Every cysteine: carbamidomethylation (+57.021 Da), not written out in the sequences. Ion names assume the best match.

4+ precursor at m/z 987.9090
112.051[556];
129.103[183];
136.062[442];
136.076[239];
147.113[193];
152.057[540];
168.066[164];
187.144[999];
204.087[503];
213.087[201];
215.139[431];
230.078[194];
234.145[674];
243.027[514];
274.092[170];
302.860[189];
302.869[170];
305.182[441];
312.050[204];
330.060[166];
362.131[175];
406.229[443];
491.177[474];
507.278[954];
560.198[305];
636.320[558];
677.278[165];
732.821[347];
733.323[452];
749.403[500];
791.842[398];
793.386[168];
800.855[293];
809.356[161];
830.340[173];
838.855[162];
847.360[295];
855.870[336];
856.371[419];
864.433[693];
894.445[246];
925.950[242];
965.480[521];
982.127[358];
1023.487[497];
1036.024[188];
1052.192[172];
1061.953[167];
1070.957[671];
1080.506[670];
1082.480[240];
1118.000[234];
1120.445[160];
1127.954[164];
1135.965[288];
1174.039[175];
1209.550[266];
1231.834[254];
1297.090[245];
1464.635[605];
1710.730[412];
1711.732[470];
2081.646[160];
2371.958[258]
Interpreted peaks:
y1 147.11
y2 234.15
y3 305.18
y4 406.23
y5 507.28
y6 636.32
y7 749.40
y8 864.43
y9 965.48
y10 1080.51
y11 1209.55
b2 215.14
b8 894.45
b9 1023.49
b14 2+ 791.84
b15 1710.73
b15 2+ 855.87
y1-H2O 129.10
y14-H3PO4 1464.64
y14-H3PO4 2+ 732.82
y20-H3PO4 2+ 1070.96
b15-NH3 2+ 847.36
b20-NH3 2+ 1135.97
a2 187.14
int PD 213.09
int DN 230.08
int PDYD 491.18
int PDYDSV 677.28
Y immonium 136.08
y14-H3PO4 2+ isotope 733.32
b15 2+ isotope 856.37
b15 isotope 1711.73
Possible peptides:
1) TINNQHSVESQDNDQPDYDSVAS[Phospho]DEDTDLETTASK: 0.98
Modifications: phosphorylation on S23
Elemental formula: C155H239N44O75P
Monoisotopic mass: 3947.5978 Da
Bonds covered: 16 of 34
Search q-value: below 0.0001
Source protein: ARF GTPase-activating protein GIT2 (GIT2, Q14161)
Species: Homo sapiens
Precursor neutral mass: 3947.607 Da

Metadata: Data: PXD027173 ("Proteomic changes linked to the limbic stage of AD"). The biological source of the sample is Homo sapiens. Cryostat sections lysed in SDS/DTT, alkylated, ethanol precipitated; lysines chemically acetylated with NAS-d3 for global/acetylome, or Fe(III)-IMAC phosphopeptide enrichment; tryptic digestion; nanoLC C18 on Q Exactive HF-X, top20 or top15 DDA. Cleaved with trypsin. Method used for fragmentation: HCD.